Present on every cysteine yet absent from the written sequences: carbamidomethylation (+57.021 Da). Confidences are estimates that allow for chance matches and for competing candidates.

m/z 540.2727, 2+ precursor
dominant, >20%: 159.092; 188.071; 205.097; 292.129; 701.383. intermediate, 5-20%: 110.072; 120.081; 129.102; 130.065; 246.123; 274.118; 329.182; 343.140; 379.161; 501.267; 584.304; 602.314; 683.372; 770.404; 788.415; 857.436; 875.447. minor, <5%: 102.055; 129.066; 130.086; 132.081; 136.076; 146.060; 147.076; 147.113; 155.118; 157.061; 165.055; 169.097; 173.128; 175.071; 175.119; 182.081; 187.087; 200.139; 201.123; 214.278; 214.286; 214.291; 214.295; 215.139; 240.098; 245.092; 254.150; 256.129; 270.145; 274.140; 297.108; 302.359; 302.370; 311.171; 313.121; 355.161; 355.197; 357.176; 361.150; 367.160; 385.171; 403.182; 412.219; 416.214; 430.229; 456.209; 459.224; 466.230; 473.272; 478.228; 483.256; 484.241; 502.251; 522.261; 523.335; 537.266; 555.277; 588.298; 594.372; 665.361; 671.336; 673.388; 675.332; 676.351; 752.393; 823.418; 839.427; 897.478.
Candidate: KAETATVSSW
Assignment confidence: 99%
Modifications: none | Elemental formula: C47H74N12O17 | Calculated monoisotopic mass: 1078.5295 Da | Error: +1.3 ppm | Intensity explained: 57% | Taxon: Legionella pneumophila | Observed mass: 1078.531 Da | Cleavage: one end was not made by the enzyme
Peak identities:
mz,ion
205.097,y1
292.129,y2
159.092,immonium W
701.383,b7
602.314,b6
584.304,b6-H2O
770.404,b8-H2O
683.372,b7-H2O
875.447,b9
788.415,b8
501.267,b5
857.436,b9-H2O
329.182,b3
274.118,y2-H2O
379.161,y3
175.071,internal SS
673.388,a7
483.256,b5-H2O
484.241,b5-NH3
256.129,internal TAT-H2O
311.171,b3-H2O
430.229,b4
361.150,y3-H2O
201.123,internal TV
187.087,y1-H2O
412.219,b4-H2O
200.139,b2
157.061,internal SS-H2O
147.076,internal SS-CO
473.272,a5
173.128,internal TV-CO
102.055,immonium E
403.182,internal ETAT
274.140,internal TAT
478.228,y4

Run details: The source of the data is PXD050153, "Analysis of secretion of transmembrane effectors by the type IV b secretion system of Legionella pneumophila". The sample was taken from Legionella pneumophila. Proteins were digested with trypsin. Which instrument and fragmentation? Q Exactive and HCD.